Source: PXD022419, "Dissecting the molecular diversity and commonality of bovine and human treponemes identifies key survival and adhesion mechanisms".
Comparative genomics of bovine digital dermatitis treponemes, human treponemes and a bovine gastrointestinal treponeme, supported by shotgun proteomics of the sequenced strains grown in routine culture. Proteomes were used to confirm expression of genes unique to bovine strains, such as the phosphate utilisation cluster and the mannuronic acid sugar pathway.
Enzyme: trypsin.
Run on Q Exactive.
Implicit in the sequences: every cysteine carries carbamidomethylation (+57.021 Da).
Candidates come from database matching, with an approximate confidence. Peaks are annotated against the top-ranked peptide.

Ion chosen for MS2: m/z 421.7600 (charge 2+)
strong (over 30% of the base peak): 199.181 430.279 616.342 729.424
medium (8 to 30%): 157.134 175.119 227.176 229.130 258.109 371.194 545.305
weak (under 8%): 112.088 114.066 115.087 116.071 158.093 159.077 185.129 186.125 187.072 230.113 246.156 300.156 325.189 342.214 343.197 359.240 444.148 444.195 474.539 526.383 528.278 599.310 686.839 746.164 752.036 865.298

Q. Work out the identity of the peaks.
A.
y1 +R	175.119
y2 +A	246.156
y3 +I	359.240
y4 +A	430.279
y5 +D	545.305
y6 +A	616.342
y7 +L	729.424
b2 +IL	227.176
y1-NH3	158.093
y2-NH3	229.130
y3-NH3	342.214
y5-NH3	528.278
y6-NH3	599.310
a2	199.181
internal-LA-CO	157.134
internal-AD-CO	159.077
internal-LA	185.129
internal-AD	187.072
internal-ADA	258.109
internal-LAD	300.156
internal-LADA	371.194
Imm-R-NH3	112.088

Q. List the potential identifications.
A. ILADAIAR (near certain, 98%)